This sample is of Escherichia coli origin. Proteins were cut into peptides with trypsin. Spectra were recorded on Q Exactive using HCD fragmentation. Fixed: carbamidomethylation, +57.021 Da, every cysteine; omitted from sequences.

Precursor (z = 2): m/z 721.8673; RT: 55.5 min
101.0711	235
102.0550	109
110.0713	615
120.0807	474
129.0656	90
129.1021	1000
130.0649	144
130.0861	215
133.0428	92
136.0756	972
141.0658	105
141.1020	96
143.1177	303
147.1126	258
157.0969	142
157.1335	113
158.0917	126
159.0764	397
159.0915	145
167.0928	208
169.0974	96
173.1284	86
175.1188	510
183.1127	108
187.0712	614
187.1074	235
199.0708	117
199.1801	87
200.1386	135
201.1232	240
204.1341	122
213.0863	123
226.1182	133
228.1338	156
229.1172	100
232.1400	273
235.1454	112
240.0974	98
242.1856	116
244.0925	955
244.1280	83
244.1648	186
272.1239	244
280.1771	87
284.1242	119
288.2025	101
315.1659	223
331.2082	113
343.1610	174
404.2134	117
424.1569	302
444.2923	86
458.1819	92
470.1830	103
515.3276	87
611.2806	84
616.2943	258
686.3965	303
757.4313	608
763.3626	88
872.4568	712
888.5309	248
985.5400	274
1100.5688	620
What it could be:
#1 DAGVDIDAGNALVGR [0.99]
Mods: none | Calculated mass: 1441.7161 Da | Error: +2.7 ppm | Matched intensity: 42% | Protein match: Phosphoribosylformylglycinamidine cyclo-ligase (purM, Q8XAC5) | Organism: Escherichia coli | Observed mass: 1441.720 Da
Fragment annotation: y1-17 (158.09), a2 (159.08), y1 (175.12), b2 (187.07), int AGV (228.13), y2 (232.14), b3 (244.09), int GVD (272.12), a4 (315.17), y3 (331.21), b4 (343.16), y4 (444.29), y5 (515.33), y7 (686.40), y8 (757.43), y9 (872.46), y10 (985.54), y11 (1100.57)